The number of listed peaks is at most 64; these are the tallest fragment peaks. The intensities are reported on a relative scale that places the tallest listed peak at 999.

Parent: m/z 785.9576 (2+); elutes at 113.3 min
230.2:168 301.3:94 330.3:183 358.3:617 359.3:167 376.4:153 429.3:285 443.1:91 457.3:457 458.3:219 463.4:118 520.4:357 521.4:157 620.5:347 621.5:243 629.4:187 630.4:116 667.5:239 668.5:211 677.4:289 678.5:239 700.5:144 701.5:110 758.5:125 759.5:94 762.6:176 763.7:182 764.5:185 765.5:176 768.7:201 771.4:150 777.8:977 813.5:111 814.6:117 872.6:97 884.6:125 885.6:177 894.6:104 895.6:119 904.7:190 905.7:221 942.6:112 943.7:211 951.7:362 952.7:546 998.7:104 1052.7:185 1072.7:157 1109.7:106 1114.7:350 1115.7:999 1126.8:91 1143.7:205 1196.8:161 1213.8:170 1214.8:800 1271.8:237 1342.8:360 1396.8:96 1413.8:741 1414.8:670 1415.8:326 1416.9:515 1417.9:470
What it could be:
#1 [TMT6plex]-QVYGLNFGSK[TMT6plex] [80%]
#2 other [20%]
Fragment ions:
| m/z | ion |
|---|---|
| 376.4 | y1 +K[TMT6plex] |
| 463.4 | y2 +S |
| 520.4 | y3 +G |
| 667.5 | y4 +F |
| 894.6 | y6 +LN |
| 951.7 | y7 +G |
| 1114.7 | y8 +Y |
| 1213.8 | y9 +V |
| 358.3 | b1 +[TMT6plex]-Q |
| 457.3 | b2 +V |
| 620.5 | b3 +Y |
| 677.4 | b4 +G |
| 904.7 | b6 +LN |
| 764.5 | y5-NH3 |
| 1196.8 | y9-NH3 |
| 330.3 | a1 |
| 429.3 | a2 |
| 762.6 | a5 |
| 777.8 | p-NH3^2 |
| 359.3 | b1+i |
| 521.4 | y3+i |

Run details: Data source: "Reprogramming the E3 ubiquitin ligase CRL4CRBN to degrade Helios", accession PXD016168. Sample organism: Homo sapiens. Protease used: trypsin. The mass spectrometer used was Orbitrap Fusion Lumos, with CID as the fragmentation method. Fragment m/z values are accurate only to about 0.5.